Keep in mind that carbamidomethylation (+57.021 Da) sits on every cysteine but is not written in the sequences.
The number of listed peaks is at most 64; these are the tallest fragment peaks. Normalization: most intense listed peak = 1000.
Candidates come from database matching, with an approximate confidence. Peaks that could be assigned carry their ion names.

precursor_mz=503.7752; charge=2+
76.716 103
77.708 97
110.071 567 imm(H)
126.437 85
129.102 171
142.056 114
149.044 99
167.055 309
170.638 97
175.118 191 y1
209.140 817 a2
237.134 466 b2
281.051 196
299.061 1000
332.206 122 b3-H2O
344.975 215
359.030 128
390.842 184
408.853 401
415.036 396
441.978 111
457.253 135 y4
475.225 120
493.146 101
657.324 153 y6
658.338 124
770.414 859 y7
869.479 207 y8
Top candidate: HVLAENPAR (almost certain, 99%)
Elemental formula: C43H71N15O13
Precursor mass error: +0.3 ppm
Matched intensity: 46%
Bond coverage: 5 of 8
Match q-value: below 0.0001
Order not shown by the fragments: A4-E5, N6-A8

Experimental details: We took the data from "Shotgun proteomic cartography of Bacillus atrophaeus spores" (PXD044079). In terms of species, the sample is from Bacillus atrophaeus ATCC 9372. The sample: strain: ATCC 9372; material: spores; extract: SDS-PAGE single band, trypsin digest. Proteolysis: trypsin. The mass spectrometer used for acquisition was Q Exactive HF.